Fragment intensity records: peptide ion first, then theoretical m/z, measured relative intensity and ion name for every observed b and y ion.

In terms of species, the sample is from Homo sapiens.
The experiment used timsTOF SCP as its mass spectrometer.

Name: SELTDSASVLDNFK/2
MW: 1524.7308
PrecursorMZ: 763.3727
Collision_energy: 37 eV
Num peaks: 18
217.082 54 b2
294.181 46 y2
330.166 100 b3
408.224 74 y3
431.214 67 b4
523.251 78 y4
546.241 47 b5
633.273 47 b6
636.335 86 y5
704.310 51 b7
735.404 77 y6
791.342 62 b8
822.436 46 y7
890.410 15 b9
893.473 6 y8
980.505 30 y9
1095.532 29 y10
1196.579 29 y11

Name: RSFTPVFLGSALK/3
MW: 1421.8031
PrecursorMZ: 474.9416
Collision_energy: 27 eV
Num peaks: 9
331.234 47 y3
391.209 41 b3
475.287 100 y5
492.257 67 b4
588.372 58 y6
688.378 26 b6
735.440 68 y7
834.508 24 y8
835.446 38 b7

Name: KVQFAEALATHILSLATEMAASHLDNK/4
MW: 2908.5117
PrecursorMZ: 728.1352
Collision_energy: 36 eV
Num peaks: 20
287.671 62 b5²⁺
489.267 54 y4
493.740 86 y9²⁺
558.261 100 y10²⁺
574.335 64 b5
598.825 72 b11²⁺
608.785 75 y11²⁺
626.326 52 y5
655.367 68 b12²⁺
703.377 14 b6
711.909 83 b13²⁺
713.358 58 y6
784.395 6 y7
800.904 42 y15²⁺
855.432 35 y8
857.446 29 y16²⁺
958.536 83 b9
986.472 22 y9
1012.018 71 y19²⁺
1693.964 6 b16

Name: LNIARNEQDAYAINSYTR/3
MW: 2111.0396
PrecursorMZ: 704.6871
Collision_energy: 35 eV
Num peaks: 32
228.134 54 b2
276.167 70 y2
341.218 49 b3
377.198 48 y6²⁺
406.225 58 b7²⁺
412.255 40 b4
439.230 62 y3
470.254 70 b8²⁺
526.262 78 y4
527.767 90 b9²⁺
563.286 75 b10²⁺
568.357 39 b5
640.305 100 y5
644.818 55 b11²⁺
680.336 52 b12²⁺
682.399 33 b6
753.389 64 y6
811.442 19 b7
824.426 81 y7
837.416 40 b15²⁺
850.903 41 y14²⁺
886.422 64 y15²⁺
939.501 60 b8
942.964 36 y16²⁺
987.489 36 y8
999.985 60 y17²⁺
1054.528 48 b9
1058.526 33 y9
1125.565 30 b10
1173.553 40 y10
1288.628 35 b11
1359.665 28 b12

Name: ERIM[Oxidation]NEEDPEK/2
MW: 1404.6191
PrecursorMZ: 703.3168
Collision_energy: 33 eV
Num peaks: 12
276.155 47 y2
286.151 80 b2
373.208 57 y3
399.235 61 b3
488.235 100 y4
546.270 44 b4
617.278 24 y5
860.363 65 y7
918.399 6 b7
1007.399 30 y8
1033.426 44 b8
1259.521 45 b10

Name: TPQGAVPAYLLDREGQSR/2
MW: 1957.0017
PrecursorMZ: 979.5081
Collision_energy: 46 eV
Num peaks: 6
447.231 100 y4
455.225 76 b5
554.293 41 b6
576.274 53 y5
732.375 85 y6
885.446 45 b9

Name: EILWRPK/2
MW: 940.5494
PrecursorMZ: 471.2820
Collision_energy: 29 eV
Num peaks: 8
243.134 22 b2
244.166 15 y2
400.267 45 y3
586.346 78 y4
698.398 19 b5
699.430 100 y5
795.451 24 b6
812.514 16 y6

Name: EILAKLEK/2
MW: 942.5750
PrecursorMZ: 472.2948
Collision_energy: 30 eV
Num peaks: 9
276.155 57 y2
389.239 71 y3
427.255 40 b4
517.334 40 y4
555.350 9 b5
588.372 81 y5
701.456 100 y6
797.477 26 b7
814.540 30 y7

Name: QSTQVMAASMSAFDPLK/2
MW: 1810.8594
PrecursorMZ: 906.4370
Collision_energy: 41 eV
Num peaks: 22
216.098 100 b2
317.146 73 b3
357.250 54 y3
445.204 40 b4
472.277 63 y4
544.273 96 b5
619.345 26 y5
675.313 64 b6
690.382 34 y6
746.350 42 b7
777.414 35 y7
817.387 23 b8
904.419 33 b9
908.455 27 y8
995.487 24 y9
1035.460 16 b10
1066.524 79 y10
1137.561 17 y11
1268.601 21 y12
1367.670 7 y13
1495.728 22 y14
1552.677 14 b15

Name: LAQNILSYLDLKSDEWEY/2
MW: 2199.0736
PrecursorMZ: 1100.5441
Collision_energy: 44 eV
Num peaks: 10
311.124 38 y2
313.187 42 b3
497.203 50 y3
540.314 100 b5
626.246 65 y4
653.398 34 b6
740.430 53 b7
956.400 27 y7
1016.578 8 b9
1131.604 14 b10

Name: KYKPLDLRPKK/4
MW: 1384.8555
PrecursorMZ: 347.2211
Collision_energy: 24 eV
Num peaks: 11
292.166 78 b2
321.227 90 y5²⁺
372.261 51 y3
378.740 63 y6²⁺
420.261 41 b3
435.282 100 y7²⁺
483.808 88 y8²⁺
528.362 65 y4
629.388 42 y10²⁺
641.446 63 y5
756.473 58 y6

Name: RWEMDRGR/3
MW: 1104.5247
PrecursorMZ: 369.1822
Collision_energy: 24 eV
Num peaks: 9
232.140 87 y2
317.658 100 y5²⁺
343.188 65 b2
382.179 72 y6²⁺
388.242 83 y3
466.214 53 b7²⁺
472.230 68 b3
475.219 21 y7²⁺
603.271 48 b4

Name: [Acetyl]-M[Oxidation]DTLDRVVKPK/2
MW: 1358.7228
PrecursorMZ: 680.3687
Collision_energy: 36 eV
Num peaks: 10
244.166 69 y2
372.261 100 y3
406.128 97 b3
471.329 23 y4
570.397 53 y5
634.239 79 b5
726.498 82 y6
841.525 96 y7
988.477 70 b8
1116.572 85 b9

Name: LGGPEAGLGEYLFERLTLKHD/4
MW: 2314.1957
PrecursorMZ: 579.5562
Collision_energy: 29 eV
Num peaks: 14
271.104 89 y2
325.187 80 b4
525.267 71 b6
579.817 16 y9²⁺
582.288 69 b7
613.330 76 y5
636.359 94 y10²⁺
717.891 100 y11²⁺
782.412 74 y12²⁺
810.923 70 y13²⁺
867.465 69 y14²⁺
881.436 30 b10
931.494 41 y16²⁺
1044.500 62 b11